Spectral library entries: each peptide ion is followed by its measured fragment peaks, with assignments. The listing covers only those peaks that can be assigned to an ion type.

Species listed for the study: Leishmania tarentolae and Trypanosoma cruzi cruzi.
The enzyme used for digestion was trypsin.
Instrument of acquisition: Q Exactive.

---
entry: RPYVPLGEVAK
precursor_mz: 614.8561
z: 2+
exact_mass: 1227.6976
Mz: [912.493,218.150,147.113,129.102,130.086,1011.560,317.218,1082.606,102.055,783.455,983.562,516.291,1054.601,200.139,713.423,397.210,187.071,1072.596,726.435,201.123,101.108,895.468,112.088,488.301,456.750,503.282,884.495]
intensity: [999,936,843,562,403,356,287,249,227,202,184,179,135,131,122,92,89,80,76,72,63,57,55,54,45,41,41]
assignment: ["b8","y2","y1","y1-H2O","y1-NH3","b9","y3","b10","immonium E","b7","a9","b4","y10-H2O","y2-H2O","y7","internal PLGE","internal GE","y10","b6","y2-NH3","immonium K","b8-NH3","immonium R-NH3","a4","b8++","y5","a8"]
Probability correct: 99%

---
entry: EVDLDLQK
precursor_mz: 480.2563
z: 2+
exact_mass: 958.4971
Mz: [201.124,86.097,503.284,72.082,731.395,211.108,147.113,344.145,229.118,258.145,84.045,388.255,102.055,275.171,88.040,616.367,326.134,129.103,257.161,130.087,101.071,84.081,242.150,486.255,554.245,714.369,357.177,457.229,439.221,429.238]
intensity: [999,941,441,424,362,303,236,236,224,208,196,167,166,166,160,159,154,127,107,88,84,73,61,56,50,47,46,39,26,20]
assignment: ["a2","immonium L/I","y4","immonium V","y6","b2-H2O","y1","b3","b2","y2-NH3","immonium E-H2O","y3","a1","y2","immonium D","y5","b3-H2O","y1-H2O","y2-H2O","y1-NH3","immonium Q","immonium K-NH3","internal LQ","y4-NH3","b5-H2O","y6-NH3","internal DLQ","b4","b4-H2O","a4"]
Probability correct: 99%